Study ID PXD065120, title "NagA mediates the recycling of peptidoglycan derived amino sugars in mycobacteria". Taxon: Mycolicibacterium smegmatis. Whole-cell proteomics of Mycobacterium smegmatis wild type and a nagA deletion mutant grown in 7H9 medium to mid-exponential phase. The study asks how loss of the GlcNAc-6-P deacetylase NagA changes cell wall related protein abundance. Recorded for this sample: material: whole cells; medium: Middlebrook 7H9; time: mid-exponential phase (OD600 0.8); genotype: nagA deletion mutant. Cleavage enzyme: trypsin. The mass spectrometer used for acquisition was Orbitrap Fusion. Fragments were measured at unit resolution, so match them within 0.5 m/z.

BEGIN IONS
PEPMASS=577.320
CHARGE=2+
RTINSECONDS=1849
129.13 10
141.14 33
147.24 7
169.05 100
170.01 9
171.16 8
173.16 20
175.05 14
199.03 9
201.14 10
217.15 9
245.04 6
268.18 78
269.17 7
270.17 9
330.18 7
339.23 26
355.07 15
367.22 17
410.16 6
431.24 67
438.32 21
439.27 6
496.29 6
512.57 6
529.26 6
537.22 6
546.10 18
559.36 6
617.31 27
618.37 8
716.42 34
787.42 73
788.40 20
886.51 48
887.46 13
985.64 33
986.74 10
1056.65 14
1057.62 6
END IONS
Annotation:
ion	m/z
b_2	169.05
b_3	268.18
y_8	787.42
y_4	431.24
y_9	886.51
y_7	716.42
y_10	985.64
a_2	141.14
y_6	617.31
a_4	339.23
b_5	438.32
y_8 M+1	788.40
y_5	546.10
b_4	367.22
y_1	175.05
y_11	1056.65
y_9 M+1	887.46
y_10 M+1	986.74
y_6 M+1	618.37
y_5-NH3	529.26
b_6	537.22
y_11 M+1	1057.62
b_5 M+1	439.27
a_5	410.16
Candidate sequences: {"PAVVAVADGQAR": "firm"}
Theoretical neutral mass: 1152.6251 Da | Explained intensity: 83% | Bonds covered: 9 of 11 | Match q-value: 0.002 | Protein match: Diaminopimelate decarboxylase (lysA, Q9X5M1) | Location: 444-455 | Organism: Mycolicibacterium smegmatis | Order not shown by the fragments: G9-A11